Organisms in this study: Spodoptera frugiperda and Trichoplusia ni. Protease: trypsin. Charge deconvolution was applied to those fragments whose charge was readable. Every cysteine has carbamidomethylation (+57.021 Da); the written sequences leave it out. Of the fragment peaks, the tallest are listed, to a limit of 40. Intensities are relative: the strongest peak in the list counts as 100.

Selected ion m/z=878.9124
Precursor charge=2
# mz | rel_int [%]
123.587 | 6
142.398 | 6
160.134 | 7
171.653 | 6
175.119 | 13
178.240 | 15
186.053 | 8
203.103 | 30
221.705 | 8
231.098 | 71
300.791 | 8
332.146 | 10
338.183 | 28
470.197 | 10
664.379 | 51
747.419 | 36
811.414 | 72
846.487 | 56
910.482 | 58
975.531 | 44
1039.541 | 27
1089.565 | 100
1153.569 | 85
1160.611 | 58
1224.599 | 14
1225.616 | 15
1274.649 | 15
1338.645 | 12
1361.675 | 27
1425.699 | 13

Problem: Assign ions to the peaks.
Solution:
175.119,y1 +R
338.183,y2 +Y
664.379,y6
811.414,y7 +M[Oxidation]
910.482,y8 +V
1153.569,y10 +NE
1224.599,y11 +A
1338.645,y12 +N
231.098,b2 +TE
332.146,b3 +T
747.419,y7-CH4SO
846.487,y8-CH4SO
975.531,y9-CH4SO
1089.565,y10-CH4SO
1160.611,y11-CH4SO
1274.649,y12-CH4SO
1361.675,y13-CH4SO
203.103,a2

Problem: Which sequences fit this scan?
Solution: TETSNANEVM[Oxidation]GGIVYR
Estimated confidence: 0.99